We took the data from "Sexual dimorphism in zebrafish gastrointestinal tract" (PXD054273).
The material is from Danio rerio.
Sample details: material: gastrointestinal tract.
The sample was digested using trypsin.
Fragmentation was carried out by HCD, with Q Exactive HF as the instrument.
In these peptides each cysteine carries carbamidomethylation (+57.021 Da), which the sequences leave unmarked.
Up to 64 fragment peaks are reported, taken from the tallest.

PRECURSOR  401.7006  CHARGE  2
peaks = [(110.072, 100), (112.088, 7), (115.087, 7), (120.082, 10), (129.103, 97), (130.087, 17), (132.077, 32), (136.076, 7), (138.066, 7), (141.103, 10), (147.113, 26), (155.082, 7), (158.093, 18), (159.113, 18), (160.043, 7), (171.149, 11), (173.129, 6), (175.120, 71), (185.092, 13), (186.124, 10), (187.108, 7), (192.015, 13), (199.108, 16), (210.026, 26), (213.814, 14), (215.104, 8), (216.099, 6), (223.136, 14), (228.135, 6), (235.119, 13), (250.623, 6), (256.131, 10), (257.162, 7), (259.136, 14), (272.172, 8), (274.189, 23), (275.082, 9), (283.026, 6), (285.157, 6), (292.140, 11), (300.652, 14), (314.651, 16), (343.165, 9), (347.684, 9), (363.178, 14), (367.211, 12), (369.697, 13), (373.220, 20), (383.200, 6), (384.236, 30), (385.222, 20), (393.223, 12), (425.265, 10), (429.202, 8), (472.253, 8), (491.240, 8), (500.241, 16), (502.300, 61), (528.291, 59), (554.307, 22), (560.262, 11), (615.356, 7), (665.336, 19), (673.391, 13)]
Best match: HPGHAQGV
Confidence: probable
Next best: none in contention
Modified residues: none
Precursor error: -1.9 ppm
Bond coverage: 7 of 7
Protein match: TSC complex subunit 1a (tsc1a, A0ACD6B7X0)
Location: 169-176
Measured neutral mass: 801.387 Da
Stretches of unproven order: none
Assigned peaks: imm. H 110.072, y7 665.336, b5 500.241, b6(2+) 314.651, b2 235.119, b3 292.140, y5(2+) 256.131, b7(2+) 343.165, b4 429.202, b4(2+) 215.104, b5(2+) 250.623, y3-H2O 285.157